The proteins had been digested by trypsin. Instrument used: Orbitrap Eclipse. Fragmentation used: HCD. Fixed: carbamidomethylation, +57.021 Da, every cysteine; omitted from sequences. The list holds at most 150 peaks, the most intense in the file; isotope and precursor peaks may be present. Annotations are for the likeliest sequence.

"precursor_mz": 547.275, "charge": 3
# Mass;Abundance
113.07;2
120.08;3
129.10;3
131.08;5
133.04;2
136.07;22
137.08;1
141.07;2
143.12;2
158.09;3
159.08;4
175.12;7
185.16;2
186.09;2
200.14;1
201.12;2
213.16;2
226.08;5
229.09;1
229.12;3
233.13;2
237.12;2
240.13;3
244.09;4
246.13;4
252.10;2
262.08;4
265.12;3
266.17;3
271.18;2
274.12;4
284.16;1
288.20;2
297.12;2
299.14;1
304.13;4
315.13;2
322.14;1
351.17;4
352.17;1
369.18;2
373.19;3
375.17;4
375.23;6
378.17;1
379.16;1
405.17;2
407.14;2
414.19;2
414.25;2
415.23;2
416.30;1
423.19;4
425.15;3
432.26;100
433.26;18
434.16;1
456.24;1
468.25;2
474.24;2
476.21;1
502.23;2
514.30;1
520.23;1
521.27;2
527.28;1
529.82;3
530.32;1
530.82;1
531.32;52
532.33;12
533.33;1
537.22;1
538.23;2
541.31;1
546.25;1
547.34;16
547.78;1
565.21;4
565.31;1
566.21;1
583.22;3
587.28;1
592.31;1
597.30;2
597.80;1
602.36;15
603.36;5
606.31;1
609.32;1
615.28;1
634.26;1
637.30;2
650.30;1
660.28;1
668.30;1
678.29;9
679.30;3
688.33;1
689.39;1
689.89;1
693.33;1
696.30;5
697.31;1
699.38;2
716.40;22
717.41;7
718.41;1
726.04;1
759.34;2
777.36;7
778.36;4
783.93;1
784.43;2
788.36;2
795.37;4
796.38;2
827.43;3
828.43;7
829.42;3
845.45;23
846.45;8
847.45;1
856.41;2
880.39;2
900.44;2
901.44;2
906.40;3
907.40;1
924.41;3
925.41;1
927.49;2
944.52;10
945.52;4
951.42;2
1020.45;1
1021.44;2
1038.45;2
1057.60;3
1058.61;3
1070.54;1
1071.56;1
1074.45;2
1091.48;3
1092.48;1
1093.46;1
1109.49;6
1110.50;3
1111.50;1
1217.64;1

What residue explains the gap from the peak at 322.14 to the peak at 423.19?
The gap is 101.05, which matches threonine (T), residue mass 101.05.

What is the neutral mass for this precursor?
1638.803 Da, calculated as (m/z − 1.00728) × 3.

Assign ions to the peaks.
175.12 (y1 +R) | 288.20 (y2 +I) | 375.23 (y3 +S) | 432.26 (y4 +G) | 531.32 (y5 +V) | 266.17 (y5^2) | 602.36 (y6 +A) | 716.40 (y7 +N) | 845.45 (y8 +E) | 944.52 (y9 +V) | 1057.60 (y10 +L) | 1217.64 (y11 +C) | 609.32 (y11^2) | 159.08 (b2 +GT) | 322.14 (b3 +Y) | 423.19 (b4 +T) | 583.22 (b5 +C) | 696.30 (b6 +L) | 795.37 (b7 +V) | 924.41 (b8 +E) | 1038.45 (b9 +N) | 1109.49 (b10 +A) | 158.09 (y1-17) | 271.18 (y2-17) | 414.25 (y4-18) | 415.23 (y4-17) | 514.30 (y5-17) | 699.38 (y7-17) | 827.43 (y8-18) | 828.43 (y8-17) | 927.49 (y9-17) | 141.07 (b2-18) | 304.13 (b3-18) | 405.17 (b4-18) | 565.21 (b5-18) | 678.29 (b6-18) | 777.36 (b7-18) | 906.40 (b8-18) | 1020.45 (b9-18) | 1021.44 (b9-17) | 1091.48 (b10-18) | 131.08 (a2) | 668.30 (a6) | 185.16 (internal LV-28) | 186.09 (internal NA) | 201.12 (internal SI) | 213.16 (internal LV) | 226.08 (internal EN-18) | 229.12 (internal VE) | 237.12 (internal TY-28) | 244.09 (internal EN) | 246.13 (internal CL-28) | 262.08 (internal TC) | 265.12 (internal TY) | 274.12 (internal CL) | 297.12 (internal ENA-18) | 315.13 (internal ENA) | 373.19 (internal CLV) | 375.17 (internal TCL) | 407.14 (internal YTC-18) | 425.15 (internal YTC) | 502.23 (internal CLVE) | 538.23 (internal YTCL) | 133.04 (C(cam) immonium) | 136.07 (Y immonium) | 137.08 (Y immonium M+1) | 433.26 (y4 M+1) | 532.33 (y5 M+1) | 533.33 (y5 M+2) | 566.21 (b5-18 M+1) | 603.36 (y6 M+1) | 679.30 (b6-18 M+1) | 697.31 (b6 M+1) | 717.41 (y7 M+1) | 718.41 (y7 M+2) | 778.36 (b7-18 M+1) | 796.38 (b7 M+1) | 829.42 (y8-17 M+1) | 846.45 (y8 M+1) | 847.45 (y8 M+2) | 907.40 (b8-18 M+1) | 925.41 (b8 M+1) | 945.52 (y9 M+1) | 1058.61 (y10 M+1) | 1092.48 (b10-18 M+1) | 1110.50 (b10 M+1) | 1111.50 (b10 M+2)

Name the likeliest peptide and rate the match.
GTYTCLVENAVGSIR
ID confidence: 99%

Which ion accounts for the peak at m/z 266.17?
m/z 266.17, ion y5^2, the last 5 residues (VGSIR), charge 2+.

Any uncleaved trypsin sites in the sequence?
None present.

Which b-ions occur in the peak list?
b2, b3, b4, b5, b6, b7, b8, b9 and b10.

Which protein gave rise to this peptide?
Fibroblast growth factor receptor 4 (FGFR4, P22455), residues 220 to 234.